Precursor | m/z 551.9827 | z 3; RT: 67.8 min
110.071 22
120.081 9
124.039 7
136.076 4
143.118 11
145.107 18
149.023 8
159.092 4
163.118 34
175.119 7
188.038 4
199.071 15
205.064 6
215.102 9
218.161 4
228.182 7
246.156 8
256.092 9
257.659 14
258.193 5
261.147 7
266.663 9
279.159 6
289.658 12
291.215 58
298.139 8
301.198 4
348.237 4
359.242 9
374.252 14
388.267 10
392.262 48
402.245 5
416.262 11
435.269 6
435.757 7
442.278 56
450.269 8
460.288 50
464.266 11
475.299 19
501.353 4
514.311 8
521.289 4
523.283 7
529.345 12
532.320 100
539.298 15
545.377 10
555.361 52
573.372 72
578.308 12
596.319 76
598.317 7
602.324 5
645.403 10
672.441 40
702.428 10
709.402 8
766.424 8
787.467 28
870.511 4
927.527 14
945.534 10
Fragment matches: 205.064 (int(GM[+15.9949])), 215.102 (int(VD)), 218.161 (a1), 246.156 (b1), 261.147 (y3-H2O^2), 289.658 (y4-H2O^2), 291.215 (y1), 359.242 (b2), 374.252 (y2-H2O), 392.262 (y2), 442.278 (b3-H2O), 460.288 (b3), 475.299 (y3-CH4SO), 521.289 (y3-H2O), 532.320 (y4-CH4SO), 539.298 (y3), 545.377 (a4), 555.361 (b4-H2O), 573.372 (b4), 578.308 (y4-H2O), 596.319 (y4), 645.403 (y5-CH4SO), 672.441 (b5), 702.428 (y6-CH4SO), 709.402 (y5), 766.424 (y6), 787.467 (b6), 870.511 (b7-H2O), 927.527 (b8-H2O), 945.534 (b8)
Possible peptides:
- [+144.1021]-TLTIVDTGIGM[+15.9949]TK[+144.1021] 50%
- [+144.1021]-TLTLVDTGIGM[+15.9949]TK[+144.1021] 50%
These differ only by I and L, which have the same mass.

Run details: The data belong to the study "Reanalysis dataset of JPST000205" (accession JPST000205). The sample is from Homo sapiens. Sample details: strain: HCT116; material: cells; health: colorectal cancer; itraq mix: metastatic clone (116, 117) vs non-metastatic parent clone (114, 115). Digestion enzyme: trypsin. The spectra were recorded on LTQ Orbitrap Velos.